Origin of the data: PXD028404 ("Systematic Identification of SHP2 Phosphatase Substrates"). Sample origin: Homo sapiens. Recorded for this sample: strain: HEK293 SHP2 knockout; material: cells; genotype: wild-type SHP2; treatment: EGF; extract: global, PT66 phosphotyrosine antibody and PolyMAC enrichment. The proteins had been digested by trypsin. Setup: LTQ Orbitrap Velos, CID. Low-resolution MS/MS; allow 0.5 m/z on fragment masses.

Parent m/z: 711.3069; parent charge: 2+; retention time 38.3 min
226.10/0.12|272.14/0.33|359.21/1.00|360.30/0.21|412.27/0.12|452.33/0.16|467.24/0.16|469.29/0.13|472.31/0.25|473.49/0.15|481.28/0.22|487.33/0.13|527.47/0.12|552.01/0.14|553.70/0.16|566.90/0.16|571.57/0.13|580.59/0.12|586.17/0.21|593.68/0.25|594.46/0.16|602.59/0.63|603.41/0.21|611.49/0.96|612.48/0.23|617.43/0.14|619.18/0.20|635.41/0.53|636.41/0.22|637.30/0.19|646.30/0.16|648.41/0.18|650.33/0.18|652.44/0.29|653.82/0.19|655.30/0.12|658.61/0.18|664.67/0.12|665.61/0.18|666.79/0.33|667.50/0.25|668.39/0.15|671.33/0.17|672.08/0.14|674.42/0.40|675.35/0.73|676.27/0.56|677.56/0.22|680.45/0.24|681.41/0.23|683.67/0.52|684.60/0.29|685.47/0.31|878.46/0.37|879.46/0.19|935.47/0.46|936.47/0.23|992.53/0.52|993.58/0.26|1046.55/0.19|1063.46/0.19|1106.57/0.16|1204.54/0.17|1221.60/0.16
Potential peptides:
1. SLDNGGY(+79.97)YISPR, probability 0.98
Modifications: phosphorylation on Y7
Chemical formula: C59H89N16O23P
Intensity explained: 40%
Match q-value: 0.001
Observed mass: 1420.599 Da
Residues whose order the peaks leave open: S1-L2, P11-R12
Matched peaks:
* 359.21 = y3
* 611.49 = y10++
* 635.41 = y5
* 992.53 = y8
* 935.47 = y7
* 878.46 = y6
* 272.14 = y2
* 993.58 = y8 M+1
* 472.31 = y4
* 936.47 = y7 M+1
* 636.41 = y5 M+1
* 360.30 = y3 M+1
* 1063.46 = b9
* 879.46 = y6 M+1
* 1204.54 = y10-NH3
* 1106.57 = y9
* 1221.60 = y10
* 617.43 = y5-H2O
* 469.29 = b5-H2O
* 487.33 = b5
* 412.27 = b4-H2O